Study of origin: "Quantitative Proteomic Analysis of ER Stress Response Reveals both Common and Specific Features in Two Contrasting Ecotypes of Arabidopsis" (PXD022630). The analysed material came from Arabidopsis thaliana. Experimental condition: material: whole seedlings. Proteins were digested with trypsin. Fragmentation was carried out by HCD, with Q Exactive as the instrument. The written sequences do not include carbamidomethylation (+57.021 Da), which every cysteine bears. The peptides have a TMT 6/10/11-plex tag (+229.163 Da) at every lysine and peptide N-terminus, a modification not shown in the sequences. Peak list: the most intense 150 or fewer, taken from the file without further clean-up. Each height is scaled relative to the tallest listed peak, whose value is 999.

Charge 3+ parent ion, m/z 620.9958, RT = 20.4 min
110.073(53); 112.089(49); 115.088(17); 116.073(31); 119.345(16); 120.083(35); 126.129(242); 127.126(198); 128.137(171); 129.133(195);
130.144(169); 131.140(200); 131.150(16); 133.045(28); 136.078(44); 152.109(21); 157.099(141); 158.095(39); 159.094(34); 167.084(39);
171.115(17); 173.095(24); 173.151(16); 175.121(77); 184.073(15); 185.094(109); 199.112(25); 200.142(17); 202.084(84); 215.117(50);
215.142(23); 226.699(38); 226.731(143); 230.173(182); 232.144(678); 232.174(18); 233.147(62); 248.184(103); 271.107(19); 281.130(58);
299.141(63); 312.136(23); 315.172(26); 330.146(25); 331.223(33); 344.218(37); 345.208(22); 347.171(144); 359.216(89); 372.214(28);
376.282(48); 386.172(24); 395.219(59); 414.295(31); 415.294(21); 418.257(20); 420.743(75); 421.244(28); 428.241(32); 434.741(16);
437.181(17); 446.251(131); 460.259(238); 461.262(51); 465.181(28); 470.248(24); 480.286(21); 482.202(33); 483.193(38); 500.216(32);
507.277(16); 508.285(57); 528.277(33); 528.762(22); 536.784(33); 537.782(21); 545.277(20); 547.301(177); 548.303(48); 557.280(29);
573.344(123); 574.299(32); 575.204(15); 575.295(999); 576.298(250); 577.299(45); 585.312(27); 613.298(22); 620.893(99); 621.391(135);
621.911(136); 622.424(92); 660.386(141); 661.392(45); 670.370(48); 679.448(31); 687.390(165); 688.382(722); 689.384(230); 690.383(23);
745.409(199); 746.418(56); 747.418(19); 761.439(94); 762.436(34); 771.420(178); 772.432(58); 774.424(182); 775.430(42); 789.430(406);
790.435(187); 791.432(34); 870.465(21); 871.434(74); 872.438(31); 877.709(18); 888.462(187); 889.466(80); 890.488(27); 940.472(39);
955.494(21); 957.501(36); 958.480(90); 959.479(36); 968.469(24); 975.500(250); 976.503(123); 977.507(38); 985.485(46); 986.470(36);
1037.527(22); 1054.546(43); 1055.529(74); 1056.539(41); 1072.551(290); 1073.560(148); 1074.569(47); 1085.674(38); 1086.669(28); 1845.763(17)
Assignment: ESELTPSNSNILDGR
Posterior probability: 99%
Mods: only the fixed ones; Chemical formula: C74[13C]4H130N21[15N]O30; Monoisotopic mass: 1859.9428 Da; Error: +12.2 ppm; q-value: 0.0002; Observed mass: 1859.966 Da; Residues the ladder does not order: none
Peak labels: 112.09 imm. R-NH3, 126.13 reporter ion, 127.13 reporter ion, 128.14 reporter ion, 129.13 reporter ion, 130.14 reporter ion, 131.14 reporter ion, 131.15 reporter ion, 157.10 int(PS-CO), 158.10 y(1)-NH3, 167.08 int(PS-H2O), 171.12 int(TP-CO), 175.12 y(1), 184.07 int(SN-H2O), 185.09 int(PS), 199.11 int(TP), 202.08 int(SN), 215.12 y(2)-NH3, 215.14 int(LT), 230.17 whole tag, 232.14 y(2), 233.15 y(2) M+1, 281.13 int(PSN-H2O), 299.14 int(PSN), 315.17 int(SNI), 330.15 y(3)-NH3, 331.22 a(1), 347.17 y(3), 359.22 b(1), 386.17 int(PSNS), 418.26 a(2), 428.24 b(2)-H2O, 446.25 b(2), 460.26 y(4), 461.26 y(4) M+1, 500.22 int(PSNSN), 536.78 y(10)²⁺, 547.30 a(3), 548.30 a(3) M+1, 557.28 b(3)-H2O, 573.34 y(5), 575.30 b(3), 576.30 b(3) M+1, 577.30 b(3) M+2, 613.30 int(PSNSNI), 660.39 a(4), 661.39 a(4) M+1, 670.37 b(4)-H2O, 687.39 y(6), 688.38 b(4), 689.38 b(4) M+1, 690.38 b(4) M+2, 761.44 a(5), 762.44 a(5) M+1, 771.42 b(5)-H2O, 772.43 b(5)-H2O M+1, 774.42 y(7), 775.43 y(7) M+1, 789.43 b(5), 790.44 b(5) M+1, 791.43 b(5) M+2, 871.43 y(8)-NH3, 872.44 y(8)-NH3 M+1, 888.46 y(8), 889.47 y(8) M+1, 958.48 y(9)-NH3, 959.48 y(9)-NH3 M+1, 975.50 y(9), 976.50 y(9) M+1, 977.51 y(9) M+2, 1054.55 y(10)-H2O, 1055.53 y(10)-NH3, 1056.54 y(10)-NH3 M+1, 1072.55 y(10), 1073.56 y(10) M+1, 1074.57 y(10) M+2